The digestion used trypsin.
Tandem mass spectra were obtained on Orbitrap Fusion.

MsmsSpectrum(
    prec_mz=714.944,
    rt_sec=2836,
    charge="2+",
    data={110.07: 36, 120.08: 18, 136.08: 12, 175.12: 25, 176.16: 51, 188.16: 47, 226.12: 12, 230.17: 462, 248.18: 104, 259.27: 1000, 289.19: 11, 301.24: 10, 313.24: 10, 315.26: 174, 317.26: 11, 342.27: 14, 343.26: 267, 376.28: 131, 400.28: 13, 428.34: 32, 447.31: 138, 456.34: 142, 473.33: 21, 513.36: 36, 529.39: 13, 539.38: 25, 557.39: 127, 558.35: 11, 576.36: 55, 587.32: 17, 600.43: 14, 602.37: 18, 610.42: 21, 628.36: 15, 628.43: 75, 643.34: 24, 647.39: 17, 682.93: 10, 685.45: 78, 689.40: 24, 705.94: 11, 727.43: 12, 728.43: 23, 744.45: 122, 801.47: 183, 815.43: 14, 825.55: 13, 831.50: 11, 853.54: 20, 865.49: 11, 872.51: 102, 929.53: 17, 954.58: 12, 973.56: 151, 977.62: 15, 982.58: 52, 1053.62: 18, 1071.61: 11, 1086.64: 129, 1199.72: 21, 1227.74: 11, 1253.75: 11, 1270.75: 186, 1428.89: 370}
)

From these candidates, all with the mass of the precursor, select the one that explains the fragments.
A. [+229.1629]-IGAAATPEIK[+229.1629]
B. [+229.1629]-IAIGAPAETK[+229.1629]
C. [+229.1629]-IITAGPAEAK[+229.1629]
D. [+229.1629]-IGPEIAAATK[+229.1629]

Answer C: [+229.1629]-IITAGPAEAK[+229.1629].

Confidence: 99%
Interpreted peaks: 230.17: cleaved tag, 1428.89: prec, 343.26: b1, 801.47: y6, 315.26: a1, 973.56: y8, 456.34: b2, 447.31: y2, 376.28: y1, 1086.64: y9, 557.39: b3, 744.45: y5, 872.51: y7, 685.45: b5, 628.43: b4, 576.36: y3, 982.58: b8, 428.34: a2, 539.38: b3-18, 610.42: b4-18, 853.54: b7, 1053.62: b9, 647.39: y4, 600.43: a4, 825.55: a7, 529.39: a3, 226.12: internal-AGP, 954.58: a8, 558.35: y3-18, 705.94: prec-18(2+)